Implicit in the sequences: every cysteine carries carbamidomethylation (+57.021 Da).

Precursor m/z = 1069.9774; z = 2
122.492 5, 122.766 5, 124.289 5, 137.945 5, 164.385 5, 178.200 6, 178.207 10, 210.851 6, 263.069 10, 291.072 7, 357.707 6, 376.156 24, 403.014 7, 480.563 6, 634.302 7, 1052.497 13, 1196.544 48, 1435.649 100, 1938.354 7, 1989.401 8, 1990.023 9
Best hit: DM(+15.99)LAEQPAAPSYGSAAQMER
Chance of being right: 90%
Could also be: nothing close
Molecular formula: C88H139N25O33S2; Theoretical neutral mass: 2137.9409 Da; Mass error: -0.3 ppm; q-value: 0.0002; Protein: Transcription elongation regulator 1 isoform X1 (LOC113507925, A0A7E5X0I1); Protein positions: 1071-1090; Organism: Trichoplusia ni; Precursor neutral mass: 2137.940 Da
What each peak is: {"b(2)": 263.069, "b(3)": 376.156, "y(5)": 634.302, "y(11)": 1196.544}

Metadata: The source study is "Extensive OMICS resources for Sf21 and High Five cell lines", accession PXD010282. The study's record names Spodoptera frugiperda and Trichoplusia ni. Experimental condition: strain: High Five; material: cells; extract: tryptic peptides, high pH reversed-phase prefractionated; method: MaxQuant Andromeda peak list, HCD FTMS. Proteolysis: trypsin. Processing: isotope clusters collapsed and converted to charge 1; other peaks left as measured.